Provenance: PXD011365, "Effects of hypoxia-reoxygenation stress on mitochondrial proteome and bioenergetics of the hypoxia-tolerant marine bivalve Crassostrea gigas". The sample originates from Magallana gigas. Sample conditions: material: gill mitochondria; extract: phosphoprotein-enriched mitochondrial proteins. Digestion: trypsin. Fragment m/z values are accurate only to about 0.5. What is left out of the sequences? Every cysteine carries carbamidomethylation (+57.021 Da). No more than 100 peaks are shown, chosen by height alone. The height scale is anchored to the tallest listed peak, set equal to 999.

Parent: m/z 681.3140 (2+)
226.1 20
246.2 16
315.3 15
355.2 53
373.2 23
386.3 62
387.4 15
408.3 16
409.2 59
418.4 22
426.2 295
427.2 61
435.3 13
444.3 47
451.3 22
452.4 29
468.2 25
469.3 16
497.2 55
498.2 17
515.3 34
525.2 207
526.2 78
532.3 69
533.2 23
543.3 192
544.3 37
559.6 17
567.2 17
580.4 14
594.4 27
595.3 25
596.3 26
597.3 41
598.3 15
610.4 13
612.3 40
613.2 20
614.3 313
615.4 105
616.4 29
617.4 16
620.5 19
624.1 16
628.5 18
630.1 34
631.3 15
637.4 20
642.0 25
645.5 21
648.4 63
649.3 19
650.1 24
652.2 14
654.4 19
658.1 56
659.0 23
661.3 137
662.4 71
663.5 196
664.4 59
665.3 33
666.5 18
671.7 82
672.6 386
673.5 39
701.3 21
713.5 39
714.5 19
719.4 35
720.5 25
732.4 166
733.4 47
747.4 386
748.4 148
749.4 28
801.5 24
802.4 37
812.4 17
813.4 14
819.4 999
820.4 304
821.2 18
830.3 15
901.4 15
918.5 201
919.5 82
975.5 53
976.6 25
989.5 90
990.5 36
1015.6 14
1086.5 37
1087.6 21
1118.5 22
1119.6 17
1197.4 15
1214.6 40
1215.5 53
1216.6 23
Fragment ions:
ion	m/z
b3-H2O+	355.2
b3+	373.2
y4+	418.4
b4-H2O+	426.2
b4+	444.3
b5-H2O+	525.2
y5+	532.3
y5+ iso1	533.2
b5+	543.3
b5+ iso1	544.3
b6-H2O+	612.3
y6+	661.3
y6+ iso1	662.4
parent-H2O++	672.6
b7+	701.3
y7+	732.4
y7+ iso1	733.4
y8-H2O+	801.5
y8+	819.4
y8+ iso1	820.4
y9+	918.5
y9+ iso1	919.5
y10+	989.5
y10+ iso1	990.5
y11+	1118.5
y11+ iso1	1119.6
y12-H2O+	1214.6
b12+	1215.5
b12+ iso1	1216.6
Peptide call: ENEAVSAENGDVK
Estimated probability: 99%
Modified residues: none
Elemental formula: C54H88N16O25
Calculated monoisotopic mass: 1360.6107 Da
Error: +2.1 ppm
Bonds covered: 9 of 12
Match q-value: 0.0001
Organism: Magallana gigas
Observed mass: 1360.613 Da